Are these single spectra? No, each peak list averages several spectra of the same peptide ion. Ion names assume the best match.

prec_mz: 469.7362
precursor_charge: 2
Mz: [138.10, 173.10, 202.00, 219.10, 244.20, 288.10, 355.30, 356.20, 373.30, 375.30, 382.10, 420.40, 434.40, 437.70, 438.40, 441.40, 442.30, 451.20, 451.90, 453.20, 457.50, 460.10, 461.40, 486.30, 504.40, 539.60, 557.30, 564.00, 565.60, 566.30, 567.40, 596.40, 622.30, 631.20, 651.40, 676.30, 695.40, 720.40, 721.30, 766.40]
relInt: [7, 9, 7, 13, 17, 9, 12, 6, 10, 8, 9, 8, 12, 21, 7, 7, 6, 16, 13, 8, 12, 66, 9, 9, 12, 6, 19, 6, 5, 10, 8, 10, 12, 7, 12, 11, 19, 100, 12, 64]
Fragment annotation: 244.20: y2+; 373.30: y3+; 486.30: y4+; 557.30: y5+; 720.40: y6+; 434.40: y7++; 219.10: b2+; 382.10: b3+; 453.20: b4+; 566.30: b5+; 695.40: b6+; 355.30: y3-H2O+; 721.30: y6+ isotope
Proposed peptide: AM[Oxidation]YALEPK - high
Modified residues: oxidation on M2 | Species: Schizosaccharomyces pombe | Residues the ladder does not order: P7-K8

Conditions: The sample material stems from Schizosaccharomyces pombe. Fragmentation by CID. MS2 resolution: low (0.5 m/z tolerance).